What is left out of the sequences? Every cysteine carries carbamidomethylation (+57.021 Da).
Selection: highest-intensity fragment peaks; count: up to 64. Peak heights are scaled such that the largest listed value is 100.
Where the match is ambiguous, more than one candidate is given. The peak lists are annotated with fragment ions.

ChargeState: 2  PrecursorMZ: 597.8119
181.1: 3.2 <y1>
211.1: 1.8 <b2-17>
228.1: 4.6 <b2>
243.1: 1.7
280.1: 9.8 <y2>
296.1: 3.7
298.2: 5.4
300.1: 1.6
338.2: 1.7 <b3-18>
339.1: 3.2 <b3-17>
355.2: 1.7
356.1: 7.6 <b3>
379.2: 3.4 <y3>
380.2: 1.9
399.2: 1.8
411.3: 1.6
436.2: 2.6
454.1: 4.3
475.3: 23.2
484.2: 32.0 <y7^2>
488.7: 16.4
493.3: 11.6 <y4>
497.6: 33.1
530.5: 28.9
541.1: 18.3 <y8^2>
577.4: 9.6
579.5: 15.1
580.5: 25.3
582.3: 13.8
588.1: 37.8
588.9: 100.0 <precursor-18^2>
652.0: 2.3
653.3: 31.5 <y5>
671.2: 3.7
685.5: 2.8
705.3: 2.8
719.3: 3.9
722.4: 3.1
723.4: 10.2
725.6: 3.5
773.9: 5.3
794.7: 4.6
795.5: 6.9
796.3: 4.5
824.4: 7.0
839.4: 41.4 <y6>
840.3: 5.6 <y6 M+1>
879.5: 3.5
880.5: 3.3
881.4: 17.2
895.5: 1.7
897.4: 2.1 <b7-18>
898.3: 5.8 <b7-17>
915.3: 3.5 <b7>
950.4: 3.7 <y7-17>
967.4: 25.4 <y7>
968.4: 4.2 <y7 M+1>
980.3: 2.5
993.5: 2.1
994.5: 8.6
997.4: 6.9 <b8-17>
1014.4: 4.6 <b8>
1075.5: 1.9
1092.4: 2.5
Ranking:
1. LNQWCNVVR[Label:13C(6)] - 99%
Mass error: +1.8 ppm | Intensity explained: 50% | Bond coverage: 8 of 8 | From protein: Bifunctional glutamate/proline--tRNA ligase (EPRS1, P07814)

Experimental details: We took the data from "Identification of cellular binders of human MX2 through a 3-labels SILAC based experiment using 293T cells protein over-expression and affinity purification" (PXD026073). The sample was sourced from Homo sapiens. Sample conditions: strain: 293T; material: cell lysate; extract: streptavidin affinity purification. Digestion: trypsin. These spectra were measured on LTQ Orbitrap Velos. Low-resolution MS/MS; allow 0.5 m/z on fragment masses.